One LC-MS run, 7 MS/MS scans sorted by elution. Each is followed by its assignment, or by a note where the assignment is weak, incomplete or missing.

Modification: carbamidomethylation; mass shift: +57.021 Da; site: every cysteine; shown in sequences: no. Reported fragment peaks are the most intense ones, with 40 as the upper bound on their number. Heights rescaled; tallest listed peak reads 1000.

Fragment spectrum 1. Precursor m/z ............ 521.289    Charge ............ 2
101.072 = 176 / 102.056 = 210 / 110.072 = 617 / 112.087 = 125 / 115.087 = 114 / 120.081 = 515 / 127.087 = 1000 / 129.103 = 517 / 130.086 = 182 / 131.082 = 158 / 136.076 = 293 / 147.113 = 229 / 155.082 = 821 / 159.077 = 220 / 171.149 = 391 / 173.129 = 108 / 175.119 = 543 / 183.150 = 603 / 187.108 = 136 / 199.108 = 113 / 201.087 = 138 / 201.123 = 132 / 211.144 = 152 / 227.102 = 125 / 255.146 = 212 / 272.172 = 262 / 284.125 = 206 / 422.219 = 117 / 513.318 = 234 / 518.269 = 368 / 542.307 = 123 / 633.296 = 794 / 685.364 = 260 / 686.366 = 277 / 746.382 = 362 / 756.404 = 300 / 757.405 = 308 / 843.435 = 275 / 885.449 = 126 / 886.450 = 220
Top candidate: none found

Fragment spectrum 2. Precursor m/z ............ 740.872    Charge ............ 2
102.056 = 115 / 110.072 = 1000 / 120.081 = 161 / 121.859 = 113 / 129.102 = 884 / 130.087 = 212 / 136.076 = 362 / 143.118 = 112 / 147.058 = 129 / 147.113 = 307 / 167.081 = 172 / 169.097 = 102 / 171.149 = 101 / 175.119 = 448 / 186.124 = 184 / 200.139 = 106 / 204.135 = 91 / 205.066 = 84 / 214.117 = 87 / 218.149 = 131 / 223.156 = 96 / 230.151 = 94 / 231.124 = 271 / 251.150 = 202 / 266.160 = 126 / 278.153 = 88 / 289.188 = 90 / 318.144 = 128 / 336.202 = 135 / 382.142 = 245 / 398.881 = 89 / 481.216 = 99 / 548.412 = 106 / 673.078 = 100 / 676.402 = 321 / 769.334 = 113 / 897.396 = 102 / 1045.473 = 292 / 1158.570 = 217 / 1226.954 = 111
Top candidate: GKHLLYEYCAAR, medium
Fragment matches: 110.072 = Imm-H, 175.119 = y1, 136.076 = Imm-Y, 1045.473 = y8, 1158.570 = y9, 186.124 = b2, 102.056 = Imm-E, 769.334 = y6, 169.097 = b2-NH3

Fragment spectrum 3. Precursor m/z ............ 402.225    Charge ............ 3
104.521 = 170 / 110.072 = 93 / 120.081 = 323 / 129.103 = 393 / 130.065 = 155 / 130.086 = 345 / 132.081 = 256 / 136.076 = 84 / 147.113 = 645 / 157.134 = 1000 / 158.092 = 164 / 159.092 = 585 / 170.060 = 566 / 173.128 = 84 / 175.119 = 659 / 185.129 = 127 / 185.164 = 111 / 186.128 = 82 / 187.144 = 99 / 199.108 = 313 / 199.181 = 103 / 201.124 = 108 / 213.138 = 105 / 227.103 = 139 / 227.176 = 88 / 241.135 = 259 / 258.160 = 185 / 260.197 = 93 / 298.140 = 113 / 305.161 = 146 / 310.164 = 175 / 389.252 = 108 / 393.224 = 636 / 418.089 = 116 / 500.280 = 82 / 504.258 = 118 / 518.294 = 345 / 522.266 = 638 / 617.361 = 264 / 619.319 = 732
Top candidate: unidentified

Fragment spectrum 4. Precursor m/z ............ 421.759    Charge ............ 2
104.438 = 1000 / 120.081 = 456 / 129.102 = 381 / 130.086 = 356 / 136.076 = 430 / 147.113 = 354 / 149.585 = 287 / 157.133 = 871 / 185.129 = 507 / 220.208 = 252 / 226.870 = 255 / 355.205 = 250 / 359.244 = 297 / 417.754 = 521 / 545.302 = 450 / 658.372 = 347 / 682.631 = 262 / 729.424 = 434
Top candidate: LALADAIR, medium
Fragment matches: 157.133 = a2, 185.129 = b2, 545.302 = y5, 729.424 = y7, 359.244 = y3

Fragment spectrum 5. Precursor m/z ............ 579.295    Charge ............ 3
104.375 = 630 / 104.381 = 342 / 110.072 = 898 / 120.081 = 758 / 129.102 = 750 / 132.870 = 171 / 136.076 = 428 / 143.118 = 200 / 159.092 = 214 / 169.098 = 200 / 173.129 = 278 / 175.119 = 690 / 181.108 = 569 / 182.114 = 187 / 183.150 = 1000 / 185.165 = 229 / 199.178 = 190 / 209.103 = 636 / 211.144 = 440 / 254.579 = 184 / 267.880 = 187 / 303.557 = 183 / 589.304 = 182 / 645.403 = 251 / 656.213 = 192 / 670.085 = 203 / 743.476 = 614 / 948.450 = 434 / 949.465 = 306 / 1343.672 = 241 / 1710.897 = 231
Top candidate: unassigned

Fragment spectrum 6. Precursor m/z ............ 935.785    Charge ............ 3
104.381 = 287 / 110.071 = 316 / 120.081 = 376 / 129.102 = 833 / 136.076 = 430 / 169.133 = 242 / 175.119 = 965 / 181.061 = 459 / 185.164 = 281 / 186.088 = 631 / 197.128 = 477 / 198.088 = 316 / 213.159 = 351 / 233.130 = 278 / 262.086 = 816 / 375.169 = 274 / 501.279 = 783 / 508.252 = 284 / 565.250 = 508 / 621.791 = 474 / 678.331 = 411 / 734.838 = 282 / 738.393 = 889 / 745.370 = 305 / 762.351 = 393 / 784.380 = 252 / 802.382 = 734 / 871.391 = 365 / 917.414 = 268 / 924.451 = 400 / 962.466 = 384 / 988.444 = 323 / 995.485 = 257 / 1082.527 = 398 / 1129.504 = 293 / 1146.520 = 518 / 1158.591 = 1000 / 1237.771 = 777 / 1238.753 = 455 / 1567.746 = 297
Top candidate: no confident match

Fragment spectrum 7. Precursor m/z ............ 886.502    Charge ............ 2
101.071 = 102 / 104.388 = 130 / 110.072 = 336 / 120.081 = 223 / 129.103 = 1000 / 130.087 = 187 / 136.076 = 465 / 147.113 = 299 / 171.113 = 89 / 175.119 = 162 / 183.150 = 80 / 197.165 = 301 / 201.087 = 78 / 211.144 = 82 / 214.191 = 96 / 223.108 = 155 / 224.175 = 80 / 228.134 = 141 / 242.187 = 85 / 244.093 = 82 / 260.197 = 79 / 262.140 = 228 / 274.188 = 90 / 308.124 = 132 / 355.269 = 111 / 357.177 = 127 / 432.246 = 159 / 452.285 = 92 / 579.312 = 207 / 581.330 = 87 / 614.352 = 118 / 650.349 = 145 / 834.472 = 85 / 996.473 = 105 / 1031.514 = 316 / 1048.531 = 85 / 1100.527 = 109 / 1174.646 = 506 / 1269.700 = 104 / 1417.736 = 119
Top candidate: KLLDIEDANYVPIIR, low
Fragment matches: 136.076 = Imm-Y, 175.119 = y1, 1417.736 = y12, 355.269 = b3, 214.191 = a2, 452.285 = b4-H2O, 242.187 = b2, 224.175 = b2-H2O

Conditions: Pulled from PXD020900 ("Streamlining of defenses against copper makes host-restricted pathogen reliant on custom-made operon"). This one is from Bordetella bronchiseptica. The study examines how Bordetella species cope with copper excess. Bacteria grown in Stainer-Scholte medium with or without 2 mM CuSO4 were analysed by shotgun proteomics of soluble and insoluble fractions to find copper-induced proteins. The sample: material: cells; medium: Stainer-Scholte medium. Protease used: trypsin. Instrument of acquisition: Q Exactive.